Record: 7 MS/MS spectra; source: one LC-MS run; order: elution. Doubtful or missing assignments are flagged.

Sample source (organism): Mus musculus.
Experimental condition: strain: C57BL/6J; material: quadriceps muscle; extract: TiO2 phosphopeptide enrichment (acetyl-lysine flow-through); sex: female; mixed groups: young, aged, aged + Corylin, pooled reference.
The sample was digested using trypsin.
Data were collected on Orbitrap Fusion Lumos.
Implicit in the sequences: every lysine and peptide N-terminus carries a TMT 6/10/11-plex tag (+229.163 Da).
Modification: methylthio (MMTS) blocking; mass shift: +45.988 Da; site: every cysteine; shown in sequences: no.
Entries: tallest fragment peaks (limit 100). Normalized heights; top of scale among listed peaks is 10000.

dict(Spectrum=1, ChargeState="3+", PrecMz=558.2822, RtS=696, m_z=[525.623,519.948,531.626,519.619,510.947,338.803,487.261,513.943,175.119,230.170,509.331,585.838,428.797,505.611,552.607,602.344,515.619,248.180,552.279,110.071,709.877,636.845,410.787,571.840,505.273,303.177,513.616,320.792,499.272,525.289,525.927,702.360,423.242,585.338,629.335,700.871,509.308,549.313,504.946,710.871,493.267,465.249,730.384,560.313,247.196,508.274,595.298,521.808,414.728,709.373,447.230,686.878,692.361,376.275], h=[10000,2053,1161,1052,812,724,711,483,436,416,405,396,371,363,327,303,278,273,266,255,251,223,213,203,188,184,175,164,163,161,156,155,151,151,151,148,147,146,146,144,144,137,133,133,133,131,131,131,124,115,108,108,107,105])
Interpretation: RSESRTS(ph)LGSQR
How sure: 0.85
Also possible: RSESRT(ph)SLGSQR, probability 0.10
Same sequence; the site is what is uncertain.
Protein's organism: Mus musculus
Stretches of unproven order: R1-E3, S4-R5, T6-S7, G9-S10
Peak identities under the best match: 175.119 y1, 230.170 tag ion, 303.177 y2, 414.728 b5-NH3(2+), 423.242 b5(2+), 447.230 y4, 465.249 b6-NH3(2+), 487.261 y9-H3PO4(2+), 508.274 b7-H3PO4(2+), 525.623 parent-H3PO4(3+), 552.279 parent-H2O(3+), 552.607 parent-NH3(3+), 560.313 y5, 595.298 y11-H3PO4(2+), 602.344 b3, 629.335 y6-H3PO4, 636.845 b10-H3PO4(2+), 700.871 b11-H3PO4(2+), 730.384 y7-H3PO4

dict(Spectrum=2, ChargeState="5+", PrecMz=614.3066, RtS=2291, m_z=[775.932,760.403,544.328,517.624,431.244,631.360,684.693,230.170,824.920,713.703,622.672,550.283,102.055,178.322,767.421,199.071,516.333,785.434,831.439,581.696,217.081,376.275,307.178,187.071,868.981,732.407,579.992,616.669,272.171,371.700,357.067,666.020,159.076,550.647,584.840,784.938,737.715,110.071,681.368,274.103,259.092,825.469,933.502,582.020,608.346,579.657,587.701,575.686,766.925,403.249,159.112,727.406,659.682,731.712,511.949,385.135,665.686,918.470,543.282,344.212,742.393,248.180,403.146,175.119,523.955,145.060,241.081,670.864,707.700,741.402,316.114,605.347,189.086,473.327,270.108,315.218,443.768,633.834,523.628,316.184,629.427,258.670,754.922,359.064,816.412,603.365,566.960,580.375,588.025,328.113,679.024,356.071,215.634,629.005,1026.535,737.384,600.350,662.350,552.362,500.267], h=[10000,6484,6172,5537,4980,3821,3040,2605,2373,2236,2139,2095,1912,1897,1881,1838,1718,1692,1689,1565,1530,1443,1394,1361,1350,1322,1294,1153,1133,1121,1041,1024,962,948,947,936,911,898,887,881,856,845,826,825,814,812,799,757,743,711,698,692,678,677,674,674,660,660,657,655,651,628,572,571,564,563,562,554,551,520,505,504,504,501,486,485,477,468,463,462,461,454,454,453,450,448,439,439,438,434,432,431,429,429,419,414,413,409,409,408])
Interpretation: GGSISEASGEESVPLGDRGS(ph)QEKPR
How sure: 0.99
Protein's organism: Mus musculus
Stretches of unproven order: G1-G2, G9-V13, P14-D17, R18-S20, Q21-E22
Peak identities: 102.055 E immonium, 145.060 internal-GS, 159.076 internal-AS, 175.119 y1, 187.071 internal-GE, 189.086 internal-SE-CO, 199.071 internal-SE-H2O, 217.081 internal-SE, 230.170 tag ion, 241.081 internal-EE-H2O, 259.092 internal-EE, 272.171 y2, 274.103 internal-SGE, 315.218 y3(2+), 316.114 internal-GEE, 344.212 b2, 403.146 internal-SGEE, 403.249 a3, 431.244 b3, 443.768 y5(2+), 516.333 a4, 544.328 b4, 550.283 y12(3+), 584.840 y8-H3PO4(2+), 603.365 a5, 629.427 y3, 631.360 b5, 633.834 y8(2+), 670.864 y10-H3PO4(2+), 727.406 y11-H3PO4(2+), 732.407 a6, 742.393 b6-H2O, 760.403 b6, 775.932 y12-H3PO4(2+), 816.412 y12-NH3(2+), 824.920 y12(2+), 825.469 y13-H3PO4(2+), 831.439 b7, 868.981 y14-H3PO4(2+), 918.470 b8, 933.502 y15-H3PO4(2+), 1026.535 y17-H3PO4(2+)

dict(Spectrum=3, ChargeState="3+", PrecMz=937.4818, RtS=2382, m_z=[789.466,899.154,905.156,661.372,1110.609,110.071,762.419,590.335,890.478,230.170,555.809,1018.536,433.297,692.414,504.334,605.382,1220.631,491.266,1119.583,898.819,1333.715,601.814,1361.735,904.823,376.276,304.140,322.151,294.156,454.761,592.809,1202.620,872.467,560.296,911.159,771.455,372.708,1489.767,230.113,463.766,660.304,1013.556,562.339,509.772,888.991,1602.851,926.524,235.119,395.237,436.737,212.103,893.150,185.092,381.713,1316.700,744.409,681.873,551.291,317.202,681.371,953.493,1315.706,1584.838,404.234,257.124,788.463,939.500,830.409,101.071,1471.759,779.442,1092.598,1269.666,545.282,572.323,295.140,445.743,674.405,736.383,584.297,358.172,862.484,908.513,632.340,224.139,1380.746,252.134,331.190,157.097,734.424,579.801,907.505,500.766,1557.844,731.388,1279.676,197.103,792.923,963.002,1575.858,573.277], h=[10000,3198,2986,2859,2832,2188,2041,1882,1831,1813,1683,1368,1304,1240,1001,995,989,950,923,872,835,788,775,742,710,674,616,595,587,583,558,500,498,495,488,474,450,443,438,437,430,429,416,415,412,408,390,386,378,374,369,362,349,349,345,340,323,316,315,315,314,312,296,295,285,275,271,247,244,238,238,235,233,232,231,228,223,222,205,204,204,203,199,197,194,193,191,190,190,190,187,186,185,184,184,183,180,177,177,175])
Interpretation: SSSVATQQTTLSS(ph)IPSHPSTAGK
How sure: 0.50
Also possible: SSSVATQQTTLS(ph)SIPSHPSTAGK, probability 0.45
Same sequence; the site is what is uncertain.
Peak identities under the best match: 101.071 Q immonium, 110.071 H immonium, 157.097 internal-PS-CO, 185.092 internal-PS, 212.103 internal-TQ-H2O, 230.113 internal-TQ, 230.170 tag ion, 235.119 internal-HP, 257.124 internal-QQ, 304.140 internal-PSH-H2O, 317.202 b1, 322.151 internal-PSH, 358.172 internal-TQQ, 376.276 y1, 395.237 y6(2+), 404.234 b2, 433.297 y2, 454.761 y7-H2O(2+), 463.766 y7(2+), 491.266 b3, 504.334 y3, 555.809 y9(2+), 562.339 a4, 572.323 b4-H2O, 590.335 b4, 605.382 y4, 661.372 b5, 674.405 y5-H2O, 692.414 y5, 734.424 a6, 744.409 b6-H2O, 762.419 b6, 771.455 y6-H2O, 789.466 y6, 862.484 a7, 872.467 b7-H2O, 890.478 b7, 904.823 parent-H3PO4(3+), 908.513 y7-H2O, 926.524 y7, 1013.556 y8, 1018.536 b8, 1092.598 y9-H2O, 1110.609 y9, 1119.583 b9, 1202.620 b10-H2O, 1220.631 b10, 1315.706 b11-H2O, 1316.700 b11-NH3, 1333.715 b11, 1489.767 b13-H3PO4, 1602.851 b14-H3PO4

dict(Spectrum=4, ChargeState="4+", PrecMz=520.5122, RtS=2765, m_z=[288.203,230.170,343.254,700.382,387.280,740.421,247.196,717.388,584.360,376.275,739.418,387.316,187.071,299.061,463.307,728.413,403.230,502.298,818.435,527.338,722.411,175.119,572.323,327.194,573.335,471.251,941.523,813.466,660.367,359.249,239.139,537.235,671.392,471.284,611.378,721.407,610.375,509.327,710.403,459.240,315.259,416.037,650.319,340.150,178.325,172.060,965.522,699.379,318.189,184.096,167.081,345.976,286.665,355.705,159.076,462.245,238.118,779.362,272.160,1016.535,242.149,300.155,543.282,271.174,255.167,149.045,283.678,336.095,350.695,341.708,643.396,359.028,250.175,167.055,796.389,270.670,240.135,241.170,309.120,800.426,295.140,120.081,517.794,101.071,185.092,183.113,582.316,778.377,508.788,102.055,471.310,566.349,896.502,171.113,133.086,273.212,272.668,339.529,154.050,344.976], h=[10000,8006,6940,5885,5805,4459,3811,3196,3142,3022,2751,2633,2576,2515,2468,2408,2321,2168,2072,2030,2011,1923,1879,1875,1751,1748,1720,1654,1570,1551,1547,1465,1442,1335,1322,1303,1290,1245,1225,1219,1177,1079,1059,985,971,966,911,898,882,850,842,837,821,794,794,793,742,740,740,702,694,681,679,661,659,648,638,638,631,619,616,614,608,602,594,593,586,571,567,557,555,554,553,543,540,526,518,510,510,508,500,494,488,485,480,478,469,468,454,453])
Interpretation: LPSGSGPAS(ph)PTTGSAVDIR
How sure: 0.95
Protein's organism: Mus musculus
Stretches of unproven order: P2-S3, P7-A8, P10-T11
Peak identities: 175.119 y1, 230.170 tag ion, 271.174 y2-NH3, 288.203 y2, 300.155 internal-PTT, 315.259 a1, 336.095 internal-PAS(ph), 343.254 b1, 403.230 y3, 502.298 y4, 509.327 b3-H2O, 527.338 b3, 543.282 y11-H3PO4(2+), 566.349 b4-H2O, 573.335 y5, 584.360 b4, 643.396 a5, 660.367 y6, 671.392 b5, 699.379 y7-H2O, 710.403 b6-H2O, 717.388 y7, 728.413 b6, 800.426 y8-H2O, 818.435 y8, 896.502 b8, 965.522 b9-H3PO4, 1016.535 y10

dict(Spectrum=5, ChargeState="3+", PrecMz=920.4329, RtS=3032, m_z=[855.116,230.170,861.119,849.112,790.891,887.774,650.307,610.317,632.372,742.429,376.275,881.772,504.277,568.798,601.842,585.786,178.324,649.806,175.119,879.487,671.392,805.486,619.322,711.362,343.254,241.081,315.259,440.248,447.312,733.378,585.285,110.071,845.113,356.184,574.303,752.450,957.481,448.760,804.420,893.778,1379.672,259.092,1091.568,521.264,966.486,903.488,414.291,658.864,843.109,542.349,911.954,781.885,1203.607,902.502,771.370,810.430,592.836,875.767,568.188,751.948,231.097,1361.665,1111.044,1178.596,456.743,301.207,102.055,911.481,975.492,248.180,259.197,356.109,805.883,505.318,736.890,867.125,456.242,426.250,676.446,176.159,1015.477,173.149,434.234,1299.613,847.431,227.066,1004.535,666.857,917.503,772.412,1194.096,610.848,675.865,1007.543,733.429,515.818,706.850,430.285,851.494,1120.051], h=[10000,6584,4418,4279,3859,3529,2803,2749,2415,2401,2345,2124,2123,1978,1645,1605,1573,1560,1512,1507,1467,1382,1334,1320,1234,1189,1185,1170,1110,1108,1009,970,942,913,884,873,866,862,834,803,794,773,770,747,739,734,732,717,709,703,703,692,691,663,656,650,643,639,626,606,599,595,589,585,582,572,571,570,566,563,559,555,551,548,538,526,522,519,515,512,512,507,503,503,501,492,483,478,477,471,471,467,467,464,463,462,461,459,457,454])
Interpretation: LSS(ph)SKSGDNS(ph)SSSLGDVVTGTR
How sure: 0.35
Also possible: LSSSKS(ph)GDNS(ph)SSSLGDVVTGTR, probability 0.25; LSSS(ph)KSGDNS(ph)SSSLGDVVTGTR, probability 0.25
Same sequence; the site is what is uncertain.
Protein's organism: Mus musculus
Peak identities under the best match: 175.119 y1, 230.170 tag ion, 315.259 a1, 343.254 b1, 430.285 b2, 434.234 y4, 515.818 b6-H3PO4(2+), 601.842 b8-H3PO4(2+), 632.372 y6, 658.864 b9-H3PO4(2+), 804.420 y8, 887.774 parent-H3PO4(3+), 917.503 y9, 1004.535 y10, 1015.477 b16-H3PO4(2+), 1091.568 y11, 1178.596 y12, 1361.665 y14-H3PO4

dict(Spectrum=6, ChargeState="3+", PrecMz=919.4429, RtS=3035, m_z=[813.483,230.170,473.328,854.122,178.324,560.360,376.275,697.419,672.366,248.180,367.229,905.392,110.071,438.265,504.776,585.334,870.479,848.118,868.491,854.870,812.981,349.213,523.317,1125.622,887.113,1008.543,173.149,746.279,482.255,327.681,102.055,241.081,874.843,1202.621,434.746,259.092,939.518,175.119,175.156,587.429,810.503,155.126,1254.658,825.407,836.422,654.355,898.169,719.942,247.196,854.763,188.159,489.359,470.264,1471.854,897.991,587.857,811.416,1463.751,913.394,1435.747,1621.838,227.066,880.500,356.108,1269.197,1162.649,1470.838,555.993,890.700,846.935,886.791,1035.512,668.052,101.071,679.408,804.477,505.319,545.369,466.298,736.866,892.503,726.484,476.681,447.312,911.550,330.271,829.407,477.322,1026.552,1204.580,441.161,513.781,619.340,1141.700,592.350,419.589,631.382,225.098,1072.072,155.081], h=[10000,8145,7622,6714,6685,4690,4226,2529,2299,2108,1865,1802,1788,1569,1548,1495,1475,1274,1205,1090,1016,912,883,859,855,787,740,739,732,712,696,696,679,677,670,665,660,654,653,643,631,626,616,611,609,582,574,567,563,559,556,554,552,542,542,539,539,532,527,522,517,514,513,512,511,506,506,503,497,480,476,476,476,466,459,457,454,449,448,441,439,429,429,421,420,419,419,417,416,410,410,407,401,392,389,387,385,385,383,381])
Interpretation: HAFSPVASVES(ph)AS(ph)GETLHSPK
How sure: 0.98
Protein's organism: Mus musculus
Stretches of unproven order: P5-V6, S11-E15
Peak identities: 102.055 E immonium, 110.071 H immonium, 230.170 tag ion, 327.681 b4-H2O(2+), 349.213 y4(2+), 367.229 b1, 376.275 y1, 434.746 b6(2+), 438.265 b2, 470.264 b7(2+), 473.328 y2, 504.776 b8-H2O(2+), 513.781 b8(2+), 560.360 y3, 585.334 b3, 619.340 y10-H3PO4(2+), 654.355 b4-H2O, 672.366 b4, 679.408 y4-H2O, 697.419 y4, 810.503 y5, 868.491 b6, 911.550 y6, 939.518 b7, 1008.543 b8-H2O, 1026.552 b8, 1125.622 b9, 1254.658 b10

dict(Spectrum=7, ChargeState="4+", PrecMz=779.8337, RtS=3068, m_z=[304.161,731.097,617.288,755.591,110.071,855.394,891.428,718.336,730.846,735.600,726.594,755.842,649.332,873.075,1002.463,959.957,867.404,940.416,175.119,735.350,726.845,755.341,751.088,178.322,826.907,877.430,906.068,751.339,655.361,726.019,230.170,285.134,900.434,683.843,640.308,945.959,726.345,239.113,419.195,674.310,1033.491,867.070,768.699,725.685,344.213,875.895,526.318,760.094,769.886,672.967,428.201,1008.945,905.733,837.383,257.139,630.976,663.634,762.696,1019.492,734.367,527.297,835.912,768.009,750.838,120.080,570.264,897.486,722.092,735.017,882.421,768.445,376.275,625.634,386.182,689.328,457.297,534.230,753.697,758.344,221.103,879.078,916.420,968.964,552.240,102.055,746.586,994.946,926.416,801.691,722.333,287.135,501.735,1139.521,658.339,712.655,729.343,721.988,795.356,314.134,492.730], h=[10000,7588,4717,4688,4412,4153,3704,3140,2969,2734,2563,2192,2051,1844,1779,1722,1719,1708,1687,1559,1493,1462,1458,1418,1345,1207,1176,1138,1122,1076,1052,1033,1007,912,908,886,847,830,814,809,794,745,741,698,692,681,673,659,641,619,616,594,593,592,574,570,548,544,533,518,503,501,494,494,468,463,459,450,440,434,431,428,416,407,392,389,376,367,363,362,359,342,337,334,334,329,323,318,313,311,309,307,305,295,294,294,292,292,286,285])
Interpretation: NLS(ph)ELEREDS(ph)TANEHFHTPTDER
How sure: 0.70
Also possible: NLS(ph)ELEREDST(ph)ANEHFHTPTDER, probability 0.30
Same sequence; the site is what is uncertain.
Peak identities under the best match: 102.055 E immonium, 110.071 H immonium, 120.080 F immonium, 175.119 y1, 230.170 tag ion, 287.135 y2-NH3, 304.161 y2, 314.134 internal-PTD, 344.213 b1, 386.182 internal-FHT, 428.201 y7(2+), 457.297 b2, 492.730 y8-H2O(2+), 501.735 y8(2+), 526.318 b3-H3PO4, 527.297 b7-H3PO4(2+), 570.264 y9(2+), 617.288 y5, 649.332 b9-H3PO4(2+), 655.361 b4-H3PO4, 718.336 y6, 755.341 parent-H3PO4(4+), 755.591 parent-H3PO4(4+) M+1, 755.842 parent-H3PO4(4+) M+2, 768.445 b5-H3PO4, 837.383 y7-H2O, 855.394 y7, 875.895 b13-H3PO4(2+), 897.486 b6-H3PO4, 940.416 b14-H3PO4(2+), 1002.463 y8, 1008.945 b15-H3PO4(2+), 1139.521 y9